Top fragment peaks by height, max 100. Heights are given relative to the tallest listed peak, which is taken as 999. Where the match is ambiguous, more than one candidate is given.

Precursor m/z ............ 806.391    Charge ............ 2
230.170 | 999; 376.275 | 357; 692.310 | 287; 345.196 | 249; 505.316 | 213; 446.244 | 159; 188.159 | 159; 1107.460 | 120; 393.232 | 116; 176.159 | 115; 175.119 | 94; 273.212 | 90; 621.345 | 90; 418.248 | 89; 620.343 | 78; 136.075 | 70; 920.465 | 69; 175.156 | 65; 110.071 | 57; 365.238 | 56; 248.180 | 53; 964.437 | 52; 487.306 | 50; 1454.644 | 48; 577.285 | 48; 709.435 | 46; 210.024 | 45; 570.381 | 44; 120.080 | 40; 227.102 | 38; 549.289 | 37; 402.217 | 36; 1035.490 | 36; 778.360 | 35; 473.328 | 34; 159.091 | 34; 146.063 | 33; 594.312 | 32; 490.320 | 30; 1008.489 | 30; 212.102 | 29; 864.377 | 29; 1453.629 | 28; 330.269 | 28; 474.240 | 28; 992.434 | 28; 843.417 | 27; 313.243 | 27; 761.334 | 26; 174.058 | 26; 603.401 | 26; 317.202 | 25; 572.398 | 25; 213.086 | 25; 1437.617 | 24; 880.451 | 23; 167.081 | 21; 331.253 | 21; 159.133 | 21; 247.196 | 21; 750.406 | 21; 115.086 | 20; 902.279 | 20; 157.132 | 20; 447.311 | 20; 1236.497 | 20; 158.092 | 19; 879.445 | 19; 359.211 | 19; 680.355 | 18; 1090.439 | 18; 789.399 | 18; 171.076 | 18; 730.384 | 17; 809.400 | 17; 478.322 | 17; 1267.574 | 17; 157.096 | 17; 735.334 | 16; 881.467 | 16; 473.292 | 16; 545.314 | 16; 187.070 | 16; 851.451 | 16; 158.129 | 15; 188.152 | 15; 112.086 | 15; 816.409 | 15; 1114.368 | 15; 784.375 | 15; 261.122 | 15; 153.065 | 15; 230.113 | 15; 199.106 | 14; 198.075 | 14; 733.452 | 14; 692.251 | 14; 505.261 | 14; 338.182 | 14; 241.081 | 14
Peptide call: [+229.1629]-DTMDNWDEK[+229.1629]
Chance of being right: 99%
PTMs: a TMT 6/10/11-plex tag on the N-terminus and a TMT 6/10/11-plex tag on K9
Formula: C63[13C]8H108N14[15N]2O24S
Bonds covered: 7 of 8
Protein match: Zinc finger CCCH domain-containing protein 15 (ZC3H15, Q8WU90)
Residues: 148-156
Organism: Homo sapiens
Fragment ions: y1 = 376.275, y2 = 505.316, y3 = 620.343, y5 = 920.465, y6 = 1035.490, y8 = 1267.574, b1 = 345.196, b2 = 446.244, b3 = 577.285, b4 = 692.310, b6 = 992.434, b7 = 1107.460, b8 = 1236.497, y2-H2O = 487.306, y4-NH3 = 789.399, b7-NH3 = 1090.439, a1 = 317.202, a2 = 418.248, a3 = 549.289, a6 = 964.437, imm W = 159.091, cleaved tag = 230.170

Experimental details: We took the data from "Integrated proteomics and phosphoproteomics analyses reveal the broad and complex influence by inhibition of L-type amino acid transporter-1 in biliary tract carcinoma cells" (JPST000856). Sample from Homo sapiens. Conditions of this sample: strain: KKU-213; material: biliary tract cancer cells; extract: whole proteome. Proteins were digested with trypsin. Recorded on Q Exactive.